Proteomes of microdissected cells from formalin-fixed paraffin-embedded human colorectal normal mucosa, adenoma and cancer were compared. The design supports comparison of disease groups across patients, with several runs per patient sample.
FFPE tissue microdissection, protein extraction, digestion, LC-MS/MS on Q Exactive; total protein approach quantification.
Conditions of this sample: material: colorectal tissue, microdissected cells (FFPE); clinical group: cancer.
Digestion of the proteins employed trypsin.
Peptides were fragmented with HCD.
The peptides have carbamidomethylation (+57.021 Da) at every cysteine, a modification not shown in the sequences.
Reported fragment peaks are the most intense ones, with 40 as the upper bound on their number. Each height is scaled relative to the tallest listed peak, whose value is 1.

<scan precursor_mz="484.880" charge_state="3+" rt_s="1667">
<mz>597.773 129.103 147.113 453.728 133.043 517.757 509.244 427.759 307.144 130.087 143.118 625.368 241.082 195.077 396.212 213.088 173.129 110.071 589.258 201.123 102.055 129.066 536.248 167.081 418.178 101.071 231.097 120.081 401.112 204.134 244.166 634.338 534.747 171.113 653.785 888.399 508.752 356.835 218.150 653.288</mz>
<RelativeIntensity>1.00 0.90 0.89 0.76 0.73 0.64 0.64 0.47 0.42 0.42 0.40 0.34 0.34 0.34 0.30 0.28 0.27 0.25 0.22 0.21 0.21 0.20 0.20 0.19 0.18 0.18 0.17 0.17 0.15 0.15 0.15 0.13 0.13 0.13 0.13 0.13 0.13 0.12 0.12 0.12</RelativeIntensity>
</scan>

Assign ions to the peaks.
- 101.07: imm. Q
- 102.06: a1
- 129.10: y1-H2O
- 130.09: y1-NH3
- 133.04: imm. C(cam)
- 147.11: y1
- 173.13: int VT-CO
- 201.12: int VT
- 231.10: a2
- 241.08: b2-H2O
- 307.14: y2
- 396.21: y6++
- 401.11: b3-H2O
- 418.18: y3-NH3
- 453.73: y7++
- 508.75: y8-H2O++
- 509.24: y8-NH3++
- 517.76: y8++
- 536.25: y4
- 589.26: y9-NH3++
- 597.77: y9++
- 653.29: y10-H2O++
- 653.79: y10-NH3++

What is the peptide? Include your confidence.
EECQDRVTQCK
P(correct): 0.99

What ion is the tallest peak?
The peak at m/z 597.773 comes from y9++, that is, the last 9 residues (CQDRVTQCK), charge 2+.

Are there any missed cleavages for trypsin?
1 left uncut: after R6.